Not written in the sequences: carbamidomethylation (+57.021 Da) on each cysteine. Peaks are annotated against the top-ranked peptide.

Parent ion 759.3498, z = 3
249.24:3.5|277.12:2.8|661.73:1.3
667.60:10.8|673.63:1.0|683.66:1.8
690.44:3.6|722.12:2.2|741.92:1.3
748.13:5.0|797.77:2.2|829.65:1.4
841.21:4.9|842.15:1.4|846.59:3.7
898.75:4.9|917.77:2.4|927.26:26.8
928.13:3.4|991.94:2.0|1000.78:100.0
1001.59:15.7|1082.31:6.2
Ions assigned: {"y17^2": 1000.78, "y16^2": 927.26, "y17^3": 667.60, "y18^2": 1082.31, "y12^2": 748.13, "y15^2": 898.75, "a2": 249.24, "b2": 277.12, "y13^2": 797.77}
Peptide: LYFGDSVETDEDISKEWSR (fairly confident, 90%)
Chemical formula: C100H146N24O37
Calculated mass: 2275.0281 Da
Explained intensity: 78%
Bond coverage: 6 of 18
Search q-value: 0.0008
Source protein: Oligopeptidase F (NWMN_0870, A0A0H3KBV6)
Location: 496-514
Taxon: Staphylococcus aureus
Order not fixed by the main ion series: D5-S6, E8-R19

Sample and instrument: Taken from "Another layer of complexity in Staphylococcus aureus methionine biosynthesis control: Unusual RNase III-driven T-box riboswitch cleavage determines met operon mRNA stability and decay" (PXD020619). The biological source of the sample is Staphylococcus aureus subsp. aureus str. Newman. Digestion was done with trypsin. Fragment tolerance: 0.5 m/z.